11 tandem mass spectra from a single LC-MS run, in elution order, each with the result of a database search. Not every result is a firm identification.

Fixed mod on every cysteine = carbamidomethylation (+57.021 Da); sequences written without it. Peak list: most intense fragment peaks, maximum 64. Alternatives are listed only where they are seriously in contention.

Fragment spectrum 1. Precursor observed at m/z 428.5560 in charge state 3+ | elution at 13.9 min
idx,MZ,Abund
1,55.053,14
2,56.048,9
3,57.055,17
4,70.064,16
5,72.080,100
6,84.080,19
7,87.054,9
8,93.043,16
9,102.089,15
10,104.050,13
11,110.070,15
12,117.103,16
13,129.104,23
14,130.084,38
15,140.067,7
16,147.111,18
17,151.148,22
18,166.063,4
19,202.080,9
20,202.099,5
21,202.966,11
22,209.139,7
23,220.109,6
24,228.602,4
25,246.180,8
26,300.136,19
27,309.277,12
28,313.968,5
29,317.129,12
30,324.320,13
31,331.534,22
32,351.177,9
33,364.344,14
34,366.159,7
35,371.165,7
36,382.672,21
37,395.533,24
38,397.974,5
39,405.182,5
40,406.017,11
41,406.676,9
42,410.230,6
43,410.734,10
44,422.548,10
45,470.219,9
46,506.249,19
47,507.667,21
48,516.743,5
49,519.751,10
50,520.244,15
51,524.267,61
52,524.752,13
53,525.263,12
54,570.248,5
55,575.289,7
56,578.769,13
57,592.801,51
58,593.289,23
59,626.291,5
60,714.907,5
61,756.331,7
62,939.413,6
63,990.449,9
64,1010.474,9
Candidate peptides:
  VHNDRGEMVVK, 80%
Peaks accounted for: imm(V) = 72.080, imm(K-NH3) = 84.080, imm(N) = 87.054, imm(M) = 104.050, imm(H) = 110.070, y1-H2O = 129.104, y1-NH3 = 130.084, y1 = 147.111, a2 = 209.139, y2 = 246.180, b3 = 351.177, y10+++ = 395.533, precursor-H2O+++ = 422.548, b9++ = 519.751, y9++ = 524.267, y10++ = 592.801, b8 = 939.413

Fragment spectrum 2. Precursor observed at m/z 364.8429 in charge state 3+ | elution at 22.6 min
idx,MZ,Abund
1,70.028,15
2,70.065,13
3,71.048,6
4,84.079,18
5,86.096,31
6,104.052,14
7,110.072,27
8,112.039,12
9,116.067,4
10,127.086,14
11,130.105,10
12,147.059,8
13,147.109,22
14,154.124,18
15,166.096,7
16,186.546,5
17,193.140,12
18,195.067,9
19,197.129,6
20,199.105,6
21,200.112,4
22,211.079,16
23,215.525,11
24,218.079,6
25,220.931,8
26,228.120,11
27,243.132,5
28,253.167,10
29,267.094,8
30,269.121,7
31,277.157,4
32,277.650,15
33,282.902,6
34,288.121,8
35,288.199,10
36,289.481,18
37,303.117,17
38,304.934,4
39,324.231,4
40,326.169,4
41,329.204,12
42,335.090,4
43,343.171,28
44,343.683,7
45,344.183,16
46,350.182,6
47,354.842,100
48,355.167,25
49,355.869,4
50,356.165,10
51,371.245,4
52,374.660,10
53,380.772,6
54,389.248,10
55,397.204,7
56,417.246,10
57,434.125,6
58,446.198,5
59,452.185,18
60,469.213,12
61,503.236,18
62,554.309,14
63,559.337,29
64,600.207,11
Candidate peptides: none found

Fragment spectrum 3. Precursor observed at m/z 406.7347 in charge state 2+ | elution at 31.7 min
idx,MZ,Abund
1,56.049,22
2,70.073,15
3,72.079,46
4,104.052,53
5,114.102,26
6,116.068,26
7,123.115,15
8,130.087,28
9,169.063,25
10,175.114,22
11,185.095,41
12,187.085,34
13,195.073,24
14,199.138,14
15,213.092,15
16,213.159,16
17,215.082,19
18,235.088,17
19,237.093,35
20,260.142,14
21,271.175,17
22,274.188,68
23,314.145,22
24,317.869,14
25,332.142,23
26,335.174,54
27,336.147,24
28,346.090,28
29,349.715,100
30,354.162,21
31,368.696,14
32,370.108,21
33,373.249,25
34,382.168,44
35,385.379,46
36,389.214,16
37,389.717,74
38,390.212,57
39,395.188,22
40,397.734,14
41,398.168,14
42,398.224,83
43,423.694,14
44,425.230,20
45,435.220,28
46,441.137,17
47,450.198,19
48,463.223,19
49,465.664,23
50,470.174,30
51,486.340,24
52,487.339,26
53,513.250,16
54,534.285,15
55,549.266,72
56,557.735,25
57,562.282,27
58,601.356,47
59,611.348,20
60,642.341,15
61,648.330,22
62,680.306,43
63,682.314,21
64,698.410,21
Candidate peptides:
  NPDLVVR, 85%
Intensity explained: 24%
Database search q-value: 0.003
Peaks accounted for: imm(V) = 72.079, b2-NH3 = 195.073, y2 = 274.188, y6++ = 349.715, y3 = 373.249, precursor-H2O++ = 397.734, precursor-NH3++ = 398.224, y4 = 486.340, y5 = 601.356, y6 = 698.410

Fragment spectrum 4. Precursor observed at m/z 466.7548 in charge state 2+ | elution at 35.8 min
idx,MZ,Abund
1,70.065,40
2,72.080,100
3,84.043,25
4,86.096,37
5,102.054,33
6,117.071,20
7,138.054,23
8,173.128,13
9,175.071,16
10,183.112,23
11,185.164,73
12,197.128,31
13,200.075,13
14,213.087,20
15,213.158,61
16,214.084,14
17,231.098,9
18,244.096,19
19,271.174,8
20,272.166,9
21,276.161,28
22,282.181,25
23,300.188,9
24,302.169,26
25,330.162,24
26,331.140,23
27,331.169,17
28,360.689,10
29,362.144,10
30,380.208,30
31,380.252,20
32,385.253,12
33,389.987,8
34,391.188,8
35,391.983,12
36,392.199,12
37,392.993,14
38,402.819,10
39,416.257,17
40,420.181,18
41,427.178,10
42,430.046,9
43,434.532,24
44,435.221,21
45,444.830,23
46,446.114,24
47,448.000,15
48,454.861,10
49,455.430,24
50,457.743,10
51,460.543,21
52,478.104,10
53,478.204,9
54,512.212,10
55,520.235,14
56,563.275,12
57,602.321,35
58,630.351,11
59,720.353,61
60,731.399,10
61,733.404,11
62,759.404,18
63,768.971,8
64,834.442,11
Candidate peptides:
  VLSIEDTR, 50%
Peaks accounted for: imm(V) = 72.080, imm(E-H2O) = 84.043, imm(L/I) = 86.096, imm(E) = 102.054, a2 = 185.164, b2 = 213.158, y2 = 276.161, b3-H2O = 282.181, b3 = 300.188, int. SIE = 330.162, y3 = 391.188, precursor-H2O++ = 457.743, y4 = 520.235, y6 = 720.353

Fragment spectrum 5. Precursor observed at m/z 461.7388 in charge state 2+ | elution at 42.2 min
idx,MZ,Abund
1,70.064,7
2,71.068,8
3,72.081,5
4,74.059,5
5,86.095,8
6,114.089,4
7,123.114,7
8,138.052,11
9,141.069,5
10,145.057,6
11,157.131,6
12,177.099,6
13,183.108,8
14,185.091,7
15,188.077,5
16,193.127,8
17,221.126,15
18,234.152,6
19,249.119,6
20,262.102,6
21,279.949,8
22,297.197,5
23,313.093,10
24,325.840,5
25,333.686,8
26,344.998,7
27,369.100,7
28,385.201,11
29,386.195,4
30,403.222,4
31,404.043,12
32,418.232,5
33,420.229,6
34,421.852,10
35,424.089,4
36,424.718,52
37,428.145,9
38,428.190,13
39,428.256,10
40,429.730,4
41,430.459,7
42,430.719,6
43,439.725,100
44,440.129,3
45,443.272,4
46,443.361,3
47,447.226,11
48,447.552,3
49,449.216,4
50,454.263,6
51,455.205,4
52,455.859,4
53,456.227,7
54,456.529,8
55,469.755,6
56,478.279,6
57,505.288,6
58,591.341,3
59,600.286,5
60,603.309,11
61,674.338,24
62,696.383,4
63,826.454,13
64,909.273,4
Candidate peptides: unidentified

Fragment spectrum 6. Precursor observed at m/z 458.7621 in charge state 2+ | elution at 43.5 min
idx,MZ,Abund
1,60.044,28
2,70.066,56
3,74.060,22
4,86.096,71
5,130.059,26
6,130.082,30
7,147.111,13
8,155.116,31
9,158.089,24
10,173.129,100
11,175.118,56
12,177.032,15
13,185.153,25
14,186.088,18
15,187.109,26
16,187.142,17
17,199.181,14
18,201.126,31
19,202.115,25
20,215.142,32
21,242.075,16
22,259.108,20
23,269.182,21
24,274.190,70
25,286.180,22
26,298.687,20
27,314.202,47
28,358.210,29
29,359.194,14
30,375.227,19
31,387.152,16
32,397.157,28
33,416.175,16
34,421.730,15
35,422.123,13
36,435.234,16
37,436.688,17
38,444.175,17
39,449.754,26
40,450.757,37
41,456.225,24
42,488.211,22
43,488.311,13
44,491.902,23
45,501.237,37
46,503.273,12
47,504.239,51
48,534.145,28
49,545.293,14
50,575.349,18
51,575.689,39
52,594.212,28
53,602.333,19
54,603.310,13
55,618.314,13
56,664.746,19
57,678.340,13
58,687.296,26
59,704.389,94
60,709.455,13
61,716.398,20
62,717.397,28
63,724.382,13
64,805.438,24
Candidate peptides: not identified

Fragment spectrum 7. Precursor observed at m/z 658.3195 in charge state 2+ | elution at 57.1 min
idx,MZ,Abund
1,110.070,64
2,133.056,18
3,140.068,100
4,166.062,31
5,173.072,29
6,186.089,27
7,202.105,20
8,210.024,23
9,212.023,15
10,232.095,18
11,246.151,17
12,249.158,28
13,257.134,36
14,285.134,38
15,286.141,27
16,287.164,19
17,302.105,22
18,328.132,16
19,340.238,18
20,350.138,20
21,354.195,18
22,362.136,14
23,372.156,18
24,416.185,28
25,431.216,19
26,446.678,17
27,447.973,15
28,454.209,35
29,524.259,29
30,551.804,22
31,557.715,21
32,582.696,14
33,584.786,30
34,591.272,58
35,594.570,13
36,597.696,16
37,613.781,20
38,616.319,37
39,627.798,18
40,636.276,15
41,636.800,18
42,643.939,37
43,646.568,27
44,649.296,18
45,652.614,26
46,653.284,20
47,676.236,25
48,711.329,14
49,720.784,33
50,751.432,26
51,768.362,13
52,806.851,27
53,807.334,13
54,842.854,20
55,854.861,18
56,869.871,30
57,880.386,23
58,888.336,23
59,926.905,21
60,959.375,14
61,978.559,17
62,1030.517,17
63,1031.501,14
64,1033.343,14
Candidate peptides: none found

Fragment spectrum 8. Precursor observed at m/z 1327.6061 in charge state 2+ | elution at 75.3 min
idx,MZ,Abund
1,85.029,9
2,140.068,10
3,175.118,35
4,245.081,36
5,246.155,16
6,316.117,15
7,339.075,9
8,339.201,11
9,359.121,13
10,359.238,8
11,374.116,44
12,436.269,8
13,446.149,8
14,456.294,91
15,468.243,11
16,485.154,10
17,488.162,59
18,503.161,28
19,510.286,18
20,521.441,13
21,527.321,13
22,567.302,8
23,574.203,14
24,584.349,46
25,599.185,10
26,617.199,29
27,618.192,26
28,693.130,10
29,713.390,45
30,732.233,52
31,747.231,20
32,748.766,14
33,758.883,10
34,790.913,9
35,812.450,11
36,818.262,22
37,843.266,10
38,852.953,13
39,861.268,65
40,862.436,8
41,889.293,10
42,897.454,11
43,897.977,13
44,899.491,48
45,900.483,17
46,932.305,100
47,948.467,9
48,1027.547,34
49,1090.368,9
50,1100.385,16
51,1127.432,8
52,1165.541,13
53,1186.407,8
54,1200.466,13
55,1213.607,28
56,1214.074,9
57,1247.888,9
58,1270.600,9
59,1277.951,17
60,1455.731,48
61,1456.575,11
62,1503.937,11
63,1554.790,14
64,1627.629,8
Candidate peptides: no peptide assigned

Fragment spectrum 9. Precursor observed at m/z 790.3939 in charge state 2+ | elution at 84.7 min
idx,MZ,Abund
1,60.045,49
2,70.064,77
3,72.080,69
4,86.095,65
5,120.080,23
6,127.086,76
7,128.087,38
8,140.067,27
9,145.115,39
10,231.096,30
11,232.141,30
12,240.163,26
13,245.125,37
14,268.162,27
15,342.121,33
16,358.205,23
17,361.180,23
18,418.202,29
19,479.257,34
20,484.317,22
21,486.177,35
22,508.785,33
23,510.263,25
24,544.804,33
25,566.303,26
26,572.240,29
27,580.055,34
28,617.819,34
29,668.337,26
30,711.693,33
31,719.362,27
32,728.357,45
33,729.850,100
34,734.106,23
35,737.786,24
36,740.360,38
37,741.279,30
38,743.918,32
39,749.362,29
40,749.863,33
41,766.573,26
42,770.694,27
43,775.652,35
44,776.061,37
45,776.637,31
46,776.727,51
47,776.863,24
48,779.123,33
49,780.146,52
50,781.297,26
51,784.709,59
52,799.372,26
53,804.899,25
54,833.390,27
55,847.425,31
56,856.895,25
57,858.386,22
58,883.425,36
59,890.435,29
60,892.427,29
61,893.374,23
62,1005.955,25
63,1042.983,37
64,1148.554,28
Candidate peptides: unidentified

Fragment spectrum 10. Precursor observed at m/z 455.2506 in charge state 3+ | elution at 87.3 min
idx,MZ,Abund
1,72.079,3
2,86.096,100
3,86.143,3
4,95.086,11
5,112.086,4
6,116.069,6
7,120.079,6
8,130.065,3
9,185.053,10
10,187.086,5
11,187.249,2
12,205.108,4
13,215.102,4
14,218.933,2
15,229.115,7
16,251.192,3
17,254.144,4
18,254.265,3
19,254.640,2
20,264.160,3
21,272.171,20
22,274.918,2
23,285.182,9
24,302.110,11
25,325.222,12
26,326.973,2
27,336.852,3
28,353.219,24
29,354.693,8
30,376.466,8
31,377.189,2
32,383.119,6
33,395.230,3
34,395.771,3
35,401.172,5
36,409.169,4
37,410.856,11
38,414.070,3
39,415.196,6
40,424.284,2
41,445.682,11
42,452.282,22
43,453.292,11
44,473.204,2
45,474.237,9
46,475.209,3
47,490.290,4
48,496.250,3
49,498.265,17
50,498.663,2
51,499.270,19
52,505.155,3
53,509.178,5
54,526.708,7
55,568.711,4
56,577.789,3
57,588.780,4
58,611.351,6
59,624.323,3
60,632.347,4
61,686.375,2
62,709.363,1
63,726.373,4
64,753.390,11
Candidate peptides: unidentified

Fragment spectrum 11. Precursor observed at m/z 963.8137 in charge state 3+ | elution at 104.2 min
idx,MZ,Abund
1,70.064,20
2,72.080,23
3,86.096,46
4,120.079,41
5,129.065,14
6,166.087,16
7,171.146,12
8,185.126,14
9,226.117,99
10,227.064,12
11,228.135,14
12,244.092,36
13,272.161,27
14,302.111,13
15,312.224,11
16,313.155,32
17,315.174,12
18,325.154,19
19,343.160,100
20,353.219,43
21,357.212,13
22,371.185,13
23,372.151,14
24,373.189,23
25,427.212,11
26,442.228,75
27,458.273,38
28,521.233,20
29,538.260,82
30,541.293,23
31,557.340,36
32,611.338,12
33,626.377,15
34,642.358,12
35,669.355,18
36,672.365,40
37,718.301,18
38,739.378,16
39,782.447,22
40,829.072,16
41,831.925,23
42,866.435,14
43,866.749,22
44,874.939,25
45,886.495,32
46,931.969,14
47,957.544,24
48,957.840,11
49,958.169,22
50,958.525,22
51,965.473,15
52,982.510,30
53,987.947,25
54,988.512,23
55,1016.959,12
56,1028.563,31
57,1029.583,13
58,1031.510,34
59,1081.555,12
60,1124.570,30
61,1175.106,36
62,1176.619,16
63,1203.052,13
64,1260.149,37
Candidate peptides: unidentified

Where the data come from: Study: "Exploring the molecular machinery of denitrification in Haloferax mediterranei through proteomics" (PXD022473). The analysed material came from Haloferax mediterranei ATCC 33500. Peptides were generated by digestion with trypsin. Which fragmentation method? CID.